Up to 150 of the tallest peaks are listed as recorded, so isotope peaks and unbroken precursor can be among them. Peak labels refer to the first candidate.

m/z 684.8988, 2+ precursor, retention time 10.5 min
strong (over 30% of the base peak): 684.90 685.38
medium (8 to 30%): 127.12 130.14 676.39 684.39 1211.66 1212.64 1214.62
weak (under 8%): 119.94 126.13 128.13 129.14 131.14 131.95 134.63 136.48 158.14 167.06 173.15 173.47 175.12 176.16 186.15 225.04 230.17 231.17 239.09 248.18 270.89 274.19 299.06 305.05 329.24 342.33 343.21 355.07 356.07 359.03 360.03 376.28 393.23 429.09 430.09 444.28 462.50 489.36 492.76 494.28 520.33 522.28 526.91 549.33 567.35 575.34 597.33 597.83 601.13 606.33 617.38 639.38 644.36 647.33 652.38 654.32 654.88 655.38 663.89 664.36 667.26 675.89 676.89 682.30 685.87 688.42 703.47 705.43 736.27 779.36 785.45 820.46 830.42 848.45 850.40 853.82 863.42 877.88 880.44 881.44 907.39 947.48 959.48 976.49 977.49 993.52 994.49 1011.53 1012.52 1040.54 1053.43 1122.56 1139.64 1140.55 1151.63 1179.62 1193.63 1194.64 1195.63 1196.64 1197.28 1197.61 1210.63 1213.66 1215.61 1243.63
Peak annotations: {"376.28": "y1", "489.36": "y2", "705.43": "y4", "820.46": "y5", "393.23": "b1", "549.33": "b2", "664.36": "b3", "880.44": "b5", "993.52": "b6", "647.33": "b3-NH3", "976.49": "b6-NH3", "675.89": "p-H2O++", "676.39": "p-NH3++", "684.90": "p++", "230.17": "cleaved tag", "126.13": "reporter ion", "127.12": "reporter ion", "128.13": "reporter ion", "129.14": "reporter ion", "130.14": "reporter ion", "131.14": "reporter ion", "231.17": "cleaved tag iso1", "676.89": "p-NH3++ iso1", "881.44": "b5 iso1"}
Sequence: (+229.16)-YRDSELK(+229.16)
Confidence: good, 90%
Modified residues: a TMT 6/10/11-plex tag on the N-terminus and a TMT 6/10/11-plex tag on K7; Elemental formula: C55[13C]8H103N13[15N]2O18; Theoretical neutral mass: 1367.7815 Da; Matched intensity: 47%; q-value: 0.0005; Protein: Pherophorin domain-containing protein (CHLRE_17g705500v5, A0A2K3CP83); Position in protein: 395-401

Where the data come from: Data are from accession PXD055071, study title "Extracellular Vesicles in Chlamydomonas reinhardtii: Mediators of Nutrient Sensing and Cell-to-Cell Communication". Source species: Chlamydomonas reinhardtii. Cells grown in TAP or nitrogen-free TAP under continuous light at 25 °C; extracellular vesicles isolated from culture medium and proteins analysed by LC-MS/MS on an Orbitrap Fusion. Sample details: material: extracellular vesicles from culture medium. Proteins were cut into peptides with trypsin. Precursors were fragmented using HCD; instrument: Orbitrap Fusion.